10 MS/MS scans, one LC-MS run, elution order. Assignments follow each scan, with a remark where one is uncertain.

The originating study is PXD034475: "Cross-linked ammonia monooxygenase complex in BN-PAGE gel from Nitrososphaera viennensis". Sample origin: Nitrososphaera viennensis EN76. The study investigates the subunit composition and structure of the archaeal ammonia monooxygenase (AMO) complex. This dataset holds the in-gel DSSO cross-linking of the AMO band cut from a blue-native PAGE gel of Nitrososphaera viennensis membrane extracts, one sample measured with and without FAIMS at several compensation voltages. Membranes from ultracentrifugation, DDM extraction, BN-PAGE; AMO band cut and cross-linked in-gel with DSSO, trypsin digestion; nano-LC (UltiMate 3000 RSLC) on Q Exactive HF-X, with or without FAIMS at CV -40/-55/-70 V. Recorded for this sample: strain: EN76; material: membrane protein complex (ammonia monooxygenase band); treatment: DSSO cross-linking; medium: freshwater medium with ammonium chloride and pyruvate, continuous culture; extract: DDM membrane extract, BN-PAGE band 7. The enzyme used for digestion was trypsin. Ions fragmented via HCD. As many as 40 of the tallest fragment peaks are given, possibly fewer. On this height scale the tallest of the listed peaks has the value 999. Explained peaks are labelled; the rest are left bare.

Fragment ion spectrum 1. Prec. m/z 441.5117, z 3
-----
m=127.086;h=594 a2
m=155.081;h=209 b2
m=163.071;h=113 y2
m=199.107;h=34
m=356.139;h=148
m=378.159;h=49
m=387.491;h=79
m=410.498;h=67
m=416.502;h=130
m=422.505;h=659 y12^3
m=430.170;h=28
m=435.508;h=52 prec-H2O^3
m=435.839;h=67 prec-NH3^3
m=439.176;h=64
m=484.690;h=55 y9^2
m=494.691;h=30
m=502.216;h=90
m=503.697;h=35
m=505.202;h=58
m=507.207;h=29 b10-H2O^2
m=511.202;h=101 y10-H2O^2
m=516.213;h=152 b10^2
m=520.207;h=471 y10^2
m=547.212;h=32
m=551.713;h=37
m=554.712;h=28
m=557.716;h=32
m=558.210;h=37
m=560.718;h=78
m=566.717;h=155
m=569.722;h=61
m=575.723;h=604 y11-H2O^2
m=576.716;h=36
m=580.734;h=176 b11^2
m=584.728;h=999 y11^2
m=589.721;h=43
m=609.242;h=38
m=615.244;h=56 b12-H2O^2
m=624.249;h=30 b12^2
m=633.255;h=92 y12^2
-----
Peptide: GPEAQEGRPAESG and a calcium ion in place of two protons (+37.947 Da), position not fixed by the fragments [0.90]

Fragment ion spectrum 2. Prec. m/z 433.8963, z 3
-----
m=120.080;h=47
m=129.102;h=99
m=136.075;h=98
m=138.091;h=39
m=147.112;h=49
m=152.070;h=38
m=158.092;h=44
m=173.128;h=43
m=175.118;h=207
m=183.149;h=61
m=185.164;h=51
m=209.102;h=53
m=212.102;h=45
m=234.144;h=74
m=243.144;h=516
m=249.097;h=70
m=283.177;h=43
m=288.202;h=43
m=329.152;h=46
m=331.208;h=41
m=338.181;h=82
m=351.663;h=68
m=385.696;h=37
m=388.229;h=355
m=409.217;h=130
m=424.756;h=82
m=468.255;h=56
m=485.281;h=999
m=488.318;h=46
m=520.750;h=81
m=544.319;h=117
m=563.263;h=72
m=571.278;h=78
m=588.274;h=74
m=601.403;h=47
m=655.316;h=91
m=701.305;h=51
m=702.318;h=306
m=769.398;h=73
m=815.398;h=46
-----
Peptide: unknown

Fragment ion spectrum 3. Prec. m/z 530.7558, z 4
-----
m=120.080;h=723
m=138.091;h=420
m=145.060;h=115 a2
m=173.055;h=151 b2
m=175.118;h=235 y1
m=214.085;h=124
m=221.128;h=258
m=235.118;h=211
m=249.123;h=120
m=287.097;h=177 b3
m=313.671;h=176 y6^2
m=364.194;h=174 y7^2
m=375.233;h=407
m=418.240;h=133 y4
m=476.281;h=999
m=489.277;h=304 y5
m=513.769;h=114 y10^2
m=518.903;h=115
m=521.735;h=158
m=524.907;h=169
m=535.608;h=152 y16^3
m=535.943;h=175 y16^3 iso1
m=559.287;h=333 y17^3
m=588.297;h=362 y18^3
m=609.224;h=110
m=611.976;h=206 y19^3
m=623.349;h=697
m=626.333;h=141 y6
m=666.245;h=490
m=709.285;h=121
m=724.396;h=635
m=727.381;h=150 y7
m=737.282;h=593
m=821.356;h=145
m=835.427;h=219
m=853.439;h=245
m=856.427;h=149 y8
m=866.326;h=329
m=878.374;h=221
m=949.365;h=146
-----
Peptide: N(+0.98)GNASAGGHEVVAVETHAVSGR [0.95]
Mods: deamidation on N1
Share of listed intensity explained: 30%
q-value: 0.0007

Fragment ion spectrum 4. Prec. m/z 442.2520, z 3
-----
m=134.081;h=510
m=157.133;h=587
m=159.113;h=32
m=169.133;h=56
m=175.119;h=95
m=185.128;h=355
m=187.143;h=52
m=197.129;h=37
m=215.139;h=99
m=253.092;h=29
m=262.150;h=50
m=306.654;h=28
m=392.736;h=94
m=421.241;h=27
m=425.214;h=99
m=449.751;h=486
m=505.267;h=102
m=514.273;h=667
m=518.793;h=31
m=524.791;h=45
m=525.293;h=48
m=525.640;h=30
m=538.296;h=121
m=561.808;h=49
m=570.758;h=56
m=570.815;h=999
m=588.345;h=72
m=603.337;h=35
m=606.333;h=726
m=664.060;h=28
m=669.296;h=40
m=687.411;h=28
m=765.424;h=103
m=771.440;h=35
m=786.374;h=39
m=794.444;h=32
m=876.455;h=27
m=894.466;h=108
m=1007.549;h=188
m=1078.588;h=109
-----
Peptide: not identified

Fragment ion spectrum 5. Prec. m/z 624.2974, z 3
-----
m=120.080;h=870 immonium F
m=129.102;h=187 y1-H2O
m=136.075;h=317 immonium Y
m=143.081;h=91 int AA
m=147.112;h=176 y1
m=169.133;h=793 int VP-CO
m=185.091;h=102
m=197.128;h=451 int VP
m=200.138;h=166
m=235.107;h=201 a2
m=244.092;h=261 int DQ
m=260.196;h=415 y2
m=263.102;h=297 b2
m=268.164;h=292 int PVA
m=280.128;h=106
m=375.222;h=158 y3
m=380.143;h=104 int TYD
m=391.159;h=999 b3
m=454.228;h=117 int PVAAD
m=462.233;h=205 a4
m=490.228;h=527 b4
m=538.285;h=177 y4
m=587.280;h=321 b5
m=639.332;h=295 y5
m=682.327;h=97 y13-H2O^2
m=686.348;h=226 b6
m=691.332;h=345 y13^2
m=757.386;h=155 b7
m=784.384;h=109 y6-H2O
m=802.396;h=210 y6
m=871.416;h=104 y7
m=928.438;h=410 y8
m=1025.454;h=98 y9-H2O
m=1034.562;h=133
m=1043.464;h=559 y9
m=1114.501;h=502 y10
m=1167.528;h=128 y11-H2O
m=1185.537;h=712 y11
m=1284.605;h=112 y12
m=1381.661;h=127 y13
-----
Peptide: FDQVPVAADGS(-18.01)YTYDLK [0.90]
Mods: dehydration on S11
Share of listed intensity explained: 96%
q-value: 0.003

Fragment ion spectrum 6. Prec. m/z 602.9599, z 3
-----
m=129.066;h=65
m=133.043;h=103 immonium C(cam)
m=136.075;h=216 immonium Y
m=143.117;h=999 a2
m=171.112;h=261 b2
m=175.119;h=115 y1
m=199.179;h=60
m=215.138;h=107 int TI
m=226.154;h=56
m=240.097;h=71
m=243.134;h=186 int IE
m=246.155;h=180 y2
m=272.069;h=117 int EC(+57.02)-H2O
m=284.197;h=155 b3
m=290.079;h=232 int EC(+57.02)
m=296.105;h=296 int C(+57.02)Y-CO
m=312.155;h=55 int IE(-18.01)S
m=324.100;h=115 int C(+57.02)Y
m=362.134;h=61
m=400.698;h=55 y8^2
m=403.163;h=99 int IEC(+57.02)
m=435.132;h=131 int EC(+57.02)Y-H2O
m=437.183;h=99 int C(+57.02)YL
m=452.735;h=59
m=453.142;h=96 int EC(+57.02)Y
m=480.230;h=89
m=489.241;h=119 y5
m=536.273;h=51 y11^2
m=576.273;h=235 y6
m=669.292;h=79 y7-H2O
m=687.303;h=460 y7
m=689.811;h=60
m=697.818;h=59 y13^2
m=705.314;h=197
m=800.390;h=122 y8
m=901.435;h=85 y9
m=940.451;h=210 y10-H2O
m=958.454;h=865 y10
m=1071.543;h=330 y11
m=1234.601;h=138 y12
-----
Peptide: GIIEC(+57.02)YLGTIE(-18.01)SGGEAR [0.90]
Mods: carbamidomethylation on C5 and dehydration on E11
Share of listed intensity explained: 90%
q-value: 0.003

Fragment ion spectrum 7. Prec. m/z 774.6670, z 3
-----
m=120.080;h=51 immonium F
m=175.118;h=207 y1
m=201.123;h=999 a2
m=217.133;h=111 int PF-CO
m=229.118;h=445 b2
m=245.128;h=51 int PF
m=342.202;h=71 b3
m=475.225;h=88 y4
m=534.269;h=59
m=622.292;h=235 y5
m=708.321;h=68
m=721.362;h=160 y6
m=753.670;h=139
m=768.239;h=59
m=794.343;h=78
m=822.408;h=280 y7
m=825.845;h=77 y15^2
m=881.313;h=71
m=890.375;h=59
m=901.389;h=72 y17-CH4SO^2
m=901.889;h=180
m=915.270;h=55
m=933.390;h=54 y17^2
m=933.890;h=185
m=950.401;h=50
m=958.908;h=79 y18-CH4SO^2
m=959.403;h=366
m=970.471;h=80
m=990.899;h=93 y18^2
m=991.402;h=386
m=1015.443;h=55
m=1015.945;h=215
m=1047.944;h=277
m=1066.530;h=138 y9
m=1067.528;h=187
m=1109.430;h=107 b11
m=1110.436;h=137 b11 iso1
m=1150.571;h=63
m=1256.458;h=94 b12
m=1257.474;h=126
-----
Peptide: DIIDSQGDAGDM(+15.99)PFTVFANDR with a sodium ion in place of a proton (+21.982 Da); the site is not settled [0.90]

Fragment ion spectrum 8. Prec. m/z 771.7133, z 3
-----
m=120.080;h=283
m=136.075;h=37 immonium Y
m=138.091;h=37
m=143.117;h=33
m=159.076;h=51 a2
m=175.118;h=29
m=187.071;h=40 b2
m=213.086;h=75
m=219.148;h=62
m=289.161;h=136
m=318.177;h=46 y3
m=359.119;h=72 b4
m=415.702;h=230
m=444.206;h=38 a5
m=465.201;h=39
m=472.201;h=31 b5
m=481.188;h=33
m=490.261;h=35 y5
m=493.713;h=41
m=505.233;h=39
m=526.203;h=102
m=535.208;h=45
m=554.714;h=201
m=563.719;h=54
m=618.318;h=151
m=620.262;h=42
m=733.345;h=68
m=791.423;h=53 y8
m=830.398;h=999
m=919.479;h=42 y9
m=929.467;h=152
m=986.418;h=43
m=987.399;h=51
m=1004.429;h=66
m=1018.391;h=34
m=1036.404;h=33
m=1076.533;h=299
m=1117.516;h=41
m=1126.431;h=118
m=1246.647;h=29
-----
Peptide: DADGITVYLQW(+3.99)QQSTLTANGK [0.40] or none of these [0.60]

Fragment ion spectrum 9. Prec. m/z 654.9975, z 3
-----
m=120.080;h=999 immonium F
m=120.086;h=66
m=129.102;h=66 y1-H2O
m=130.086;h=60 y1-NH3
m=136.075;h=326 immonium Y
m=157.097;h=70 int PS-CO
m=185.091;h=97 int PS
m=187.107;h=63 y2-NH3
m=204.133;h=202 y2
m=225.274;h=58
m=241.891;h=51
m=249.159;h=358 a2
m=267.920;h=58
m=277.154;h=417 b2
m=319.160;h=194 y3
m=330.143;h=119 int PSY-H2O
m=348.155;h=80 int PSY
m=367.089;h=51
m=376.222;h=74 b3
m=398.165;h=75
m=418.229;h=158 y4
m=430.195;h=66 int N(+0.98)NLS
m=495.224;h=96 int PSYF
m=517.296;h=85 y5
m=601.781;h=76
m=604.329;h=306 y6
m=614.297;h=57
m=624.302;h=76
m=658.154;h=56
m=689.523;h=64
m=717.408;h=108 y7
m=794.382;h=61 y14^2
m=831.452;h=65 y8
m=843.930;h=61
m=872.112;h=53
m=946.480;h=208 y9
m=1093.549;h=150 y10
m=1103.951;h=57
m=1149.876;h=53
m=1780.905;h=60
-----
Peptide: IYVPSYFFN(+0.98)NLSVVDGK [0.95]
Mods: deamidation on N9
Share of listed intensity explained: 82%
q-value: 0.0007

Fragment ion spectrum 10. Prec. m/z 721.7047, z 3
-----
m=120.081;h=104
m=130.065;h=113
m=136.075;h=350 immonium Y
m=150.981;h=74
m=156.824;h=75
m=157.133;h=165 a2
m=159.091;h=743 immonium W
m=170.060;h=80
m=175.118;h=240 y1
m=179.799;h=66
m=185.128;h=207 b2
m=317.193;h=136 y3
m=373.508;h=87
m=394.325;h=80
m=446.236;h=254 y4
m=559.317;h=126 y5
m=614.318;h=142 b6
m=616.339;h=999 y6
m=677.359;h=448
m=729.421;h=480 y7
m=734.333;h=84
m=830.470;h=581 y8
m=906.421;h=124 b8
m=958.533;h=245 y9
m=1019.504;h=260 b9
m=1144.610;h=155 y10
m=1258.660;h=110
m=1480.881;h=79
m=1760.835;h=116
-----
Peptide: IATN(+0.98)NVYEIWQTLGIEAAR [0.55] or IATNN(+0.98)VYEIWQTLGIEAAR [0.40]